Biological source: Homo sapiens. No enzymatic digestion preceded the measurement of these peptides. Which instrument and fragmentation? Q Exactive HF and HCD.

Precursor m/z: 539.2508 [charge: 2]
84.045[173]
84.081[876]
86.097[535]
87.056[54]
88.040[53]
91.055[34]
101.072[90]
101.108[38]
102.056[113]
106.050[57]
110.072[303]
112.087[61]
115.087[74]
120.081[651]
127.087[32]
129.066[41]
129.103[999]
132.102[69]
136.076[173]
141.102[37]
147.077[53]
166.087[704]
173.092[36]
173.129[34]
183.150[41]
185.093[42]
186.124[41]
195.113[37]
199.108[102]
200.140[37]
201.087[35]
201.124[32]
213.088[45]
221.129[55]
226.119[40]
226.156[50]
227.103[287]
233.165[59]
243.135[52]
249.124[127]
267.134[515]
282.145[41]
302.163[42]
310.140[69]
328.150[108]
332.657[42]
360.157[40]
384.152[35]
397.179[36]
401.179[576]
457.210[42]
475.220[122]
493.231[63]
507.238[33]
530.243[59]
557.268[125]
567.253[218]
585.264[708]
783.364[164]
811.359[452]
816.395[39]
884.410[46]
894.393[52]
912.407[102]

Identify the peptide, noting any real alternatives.
REDPSPETF [99%]

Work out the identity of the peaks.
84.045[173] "immonium E-H2O"
84.081[876] "?"
86.097[535] "?"
87.056[54] "?"
88.040[53] "immonium D"
91.055[34] "?"
101.072[90] "?"
101.108[38] "?"
102.056[113] "immonium E"
106.050[57] "?"
110.072[303] "?"
112.087[61] "immonium R-NH3"
115.087[74] "?"
120.081[651] "immonium F"
127.087[32] "?"
129.066[41] "?"
129.103[999] "?"
132.102[69] "?"
136.076[173] "?"
141.102[37] "?"
147.077[53] "?"
166.087[704] "y1"
173.092[36] "?"
173.129[34] "?"
183.150[41] "?"
185.093[42] "internal PS"
186.124[41] "?"
195.113[37] "?"
199.108[102] "internal PE-CO"
200.140[37] "?"
201.087[35] "?"
201.124[32] "?"
213.088[45] "internal DP"
221.129[55] "?"
226.119[40] "?"
226.156[50] "?"
227.103[287] "internal PE"
233.165[59] "?"
243.135[52] "?"
249.124[127] "y2-H2O"
267.134[515] "y2"
282.145[41] "internal PSP"
302.163[42] "?"
310.140[69] "internal PET-H2O"
328.150[108] "internal PET"
332.657[42] "b6-H2O++"
360.157[40] "?"
384.152[35] "b3-NH3"
397.179[36] "b7-H2O++"
401.179[576] "b3"
457.210[42] "?"
475.220[122] "y4-H2O"
493.231[63] "y4"
507.238[33] "?"
530.243[59] "parent-H2O++"
557.268[125] "a5"
567.253[218] "b5-H2O"
585.264[708] "b5"
783.364[164] "a7"
811.359[452] "b7"
816.395[39] "?"
884.410[46] "a8"
894.393[52] "b8-H2O"
912.407[102] "b8"

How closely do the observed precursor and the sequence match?
Theory gives m/z 539.2460; the error is then +8.9 ppm.

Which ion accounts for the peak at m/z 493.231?
It is y4 at m/z 493.231: the last 4 residues (PETF), charge 1+.

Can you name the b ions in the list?
b3, b5, b7 and b8.